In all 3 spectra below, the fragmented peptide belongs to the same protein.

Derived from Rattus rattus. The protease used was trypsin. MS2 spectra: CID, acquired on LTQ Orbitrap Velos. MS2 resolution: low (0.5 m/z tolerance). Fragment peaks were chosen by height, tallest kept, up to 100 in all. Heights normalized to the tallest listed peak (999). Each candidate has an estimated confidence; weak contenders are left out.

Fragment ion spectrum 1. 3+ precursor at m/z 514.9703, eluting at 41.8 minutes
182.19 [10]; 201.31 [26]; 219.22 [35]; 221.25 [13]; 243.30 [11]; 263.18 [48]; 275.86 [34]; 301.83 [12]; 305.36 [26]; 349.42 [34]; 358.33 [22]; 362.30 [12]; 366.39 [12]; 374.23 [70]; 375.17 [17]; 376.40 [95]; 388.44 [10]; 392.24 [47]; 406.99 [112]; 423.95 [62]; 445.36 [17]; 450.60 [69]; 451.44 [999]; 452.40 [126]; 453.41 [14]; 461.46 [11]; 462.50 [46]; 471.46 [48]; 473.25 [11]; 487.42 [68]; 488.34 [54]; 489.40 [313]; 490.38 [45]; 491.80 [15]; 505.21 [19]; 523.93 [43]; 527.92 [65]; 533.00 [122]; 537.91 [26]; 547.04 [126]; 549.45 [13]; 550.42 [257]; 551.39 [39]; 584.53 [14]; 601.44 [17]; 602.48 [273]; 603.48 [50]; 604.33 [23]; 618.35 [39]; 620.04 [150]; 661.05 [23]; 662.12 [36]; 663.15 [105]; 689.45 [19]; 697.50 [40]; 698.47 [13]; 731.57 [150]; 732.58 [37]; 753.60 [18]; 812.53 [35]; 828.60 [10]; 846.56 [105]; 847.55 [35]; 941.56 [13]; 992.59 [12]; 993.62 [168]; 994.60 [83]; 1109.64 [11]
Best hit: [+304.2054]-AILEDM[+15.9949]VK[+304.2054] - 99%
Peak annotations:
ion	m/z
y1	451.44
y2	550.42
y2²⁺	275.86
y3	697.50
y3²⁺	349.42
y4	812.53
y4²⁺	406.99
y5	941.56
y6²⁺	527.92
b1	376.40
b2	489.40
b3	602.48
b4	731.57
b5	846.56
b5²⁺	423.95
b6	993.62
b7²⁺	547.04
y5-H2O²⁺	462.50
b7-H2O²⁺	537.91
y1 iso1	452.40
b2 iso1	490.38
y2 iso1	551.39
b3 iso1	603.48
y3 iso1	698.47
b4 iso1	732.58
b5 iso1	847.55
b6 iso1	994.60

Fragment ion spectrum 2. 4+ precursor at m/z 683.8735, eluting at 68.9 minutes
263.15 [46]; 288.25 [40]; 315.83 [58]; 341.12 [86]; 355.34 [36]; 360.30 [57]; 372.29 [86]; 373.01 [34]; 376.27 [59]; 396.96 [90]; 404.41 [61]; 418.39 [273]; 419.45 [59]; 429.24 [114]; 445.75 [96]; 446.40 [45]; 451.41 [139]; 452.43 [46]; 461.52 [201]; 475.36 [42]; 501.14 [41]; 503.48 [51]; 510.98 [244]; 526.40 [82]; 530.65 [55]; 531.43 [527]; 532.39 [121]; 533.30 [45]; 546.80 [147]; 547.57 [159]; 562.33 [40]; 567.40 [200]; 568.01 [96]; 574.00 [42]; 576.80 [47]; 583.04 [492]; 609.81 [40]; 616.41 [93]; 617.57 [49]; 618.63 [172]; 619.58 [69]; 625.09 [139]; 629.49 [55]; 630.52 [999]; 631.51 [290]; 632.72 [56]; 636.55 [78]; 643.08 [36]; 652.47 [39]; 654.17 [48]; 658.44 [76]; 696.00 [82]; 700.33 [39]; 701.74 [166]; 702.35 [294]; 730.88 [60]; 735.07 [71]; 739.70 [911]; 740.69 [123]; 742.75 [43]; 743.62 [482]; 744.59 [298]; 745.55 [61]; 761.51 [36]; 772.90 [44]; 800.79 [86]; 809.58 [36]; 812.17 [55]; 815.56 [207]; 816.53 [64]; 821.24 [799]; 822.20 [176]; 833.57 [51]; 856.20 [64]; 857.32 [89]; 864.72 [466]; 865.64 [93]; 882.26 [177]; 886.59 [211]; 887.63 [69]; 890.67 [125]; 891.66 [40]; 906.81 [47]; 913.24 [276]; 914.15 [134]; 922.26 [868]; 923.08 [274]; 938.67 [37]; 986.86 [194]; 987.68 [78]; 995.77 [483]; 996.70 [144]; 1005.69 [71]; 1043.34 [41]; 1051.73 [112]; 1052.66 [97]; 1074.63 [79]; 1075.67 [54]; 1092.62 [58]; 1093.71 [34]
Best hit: [+304.2054]-IIVIM[+15.9949]DSYDNDLVERGQK[+304.2054] - 99%
Peak annotations:
ion	m/z
y1	451.41
y3	636.55
y4²⁺	396.96
y5²⁺	461.52
y6²⁺	510.98
y7²⁺	567.40
y8²⁺	625.09
y10²⁺	739.70
y11²⁺	821.24
y12²⁺	864.72
y13²⁺	922.26
y14²⁺	995.77
b1	418.39
b2	531.43
b3	630.52
b4	743.62
b5	890.67
b6	1005.69
b11²⁺	800.79
b12²⁺	857.32
b7-H2O	1074.63
b1 iso1	419.45
y1 iso1	452.43
b2 iso1	532.39
b3 iso1	631.51
b4 iso1	744.59
b5 iso1	891.66
b7-H2O iso1	1075.67

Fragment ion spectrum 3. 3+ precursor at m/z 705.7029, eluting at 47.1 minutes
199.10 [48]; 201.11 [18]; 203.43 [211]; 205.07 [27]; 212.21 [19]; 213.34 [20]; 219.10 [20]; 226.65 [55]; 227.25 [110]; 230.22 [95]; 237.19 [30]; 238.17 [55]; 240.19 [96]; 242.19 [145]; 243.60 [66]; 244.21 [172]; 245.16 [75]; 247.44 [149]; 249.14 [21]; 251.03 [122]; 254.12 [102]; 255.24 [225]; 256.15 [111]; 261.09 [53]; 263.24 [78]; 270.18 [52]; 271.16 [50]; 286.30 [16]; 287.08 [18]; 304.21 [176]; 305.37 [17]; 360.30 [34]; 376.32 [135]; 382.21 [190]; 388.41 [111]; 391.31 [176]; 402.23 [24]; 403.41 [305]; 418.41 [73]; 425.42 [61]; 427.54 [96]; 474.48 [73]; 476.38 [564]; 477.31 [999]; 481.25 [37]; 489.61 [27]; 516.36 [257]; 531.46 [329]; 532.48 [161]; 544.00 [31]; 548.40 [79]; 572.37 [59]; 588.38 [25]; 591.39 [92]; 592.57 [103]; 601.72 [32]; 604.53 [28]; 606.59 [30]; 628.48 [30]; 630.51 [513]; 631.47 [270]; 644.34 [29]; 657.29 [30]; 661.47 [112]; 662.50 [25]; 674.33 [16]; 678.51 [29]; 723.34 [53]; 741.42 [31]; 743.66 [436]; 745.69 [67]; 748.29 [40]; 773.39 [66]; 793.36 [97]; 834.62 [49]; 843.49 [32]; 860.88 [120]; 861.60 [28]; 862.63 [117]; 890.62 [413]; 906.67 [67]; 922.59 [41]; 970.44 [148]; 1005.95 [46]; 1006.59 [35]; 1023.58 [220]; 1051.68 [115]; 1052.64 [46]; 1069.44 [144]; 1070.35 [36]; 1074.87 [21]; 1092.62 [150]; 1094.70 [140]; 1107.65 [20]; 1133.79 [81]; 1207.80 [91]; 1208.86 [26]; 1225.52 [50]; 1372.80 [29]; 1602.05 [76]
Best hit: [+304.2054]-IIVIM[+15.9949]DSYDNDLVER - 99%
Peak annotations:
ion	m/z
y2	304.21
y3	403.41
y4	516.36
y8	1023.58
y10	1225.52
y13²⁺	793.36
b1	418.41
b2	531.46
b3	630.51
b5	890.62
b7	1092.62
b8²⁺	628.48
b13²⁺	906.67
y7-NH3	843.49
a5	862.63
b4 or y12²⁺	743.66

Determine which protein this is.
Long-chain-fatty-acid--CoA ligase 1 (Acsl1, P18163, Rattus norvegicus).

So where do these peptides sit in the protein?
IIVIMDSYDNDLVER (224-238), IIVIMDSYDNDLVERGQK (224-241), AILEDMVK (634-641).

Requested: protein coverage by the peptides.
26 of 699 residues (4%).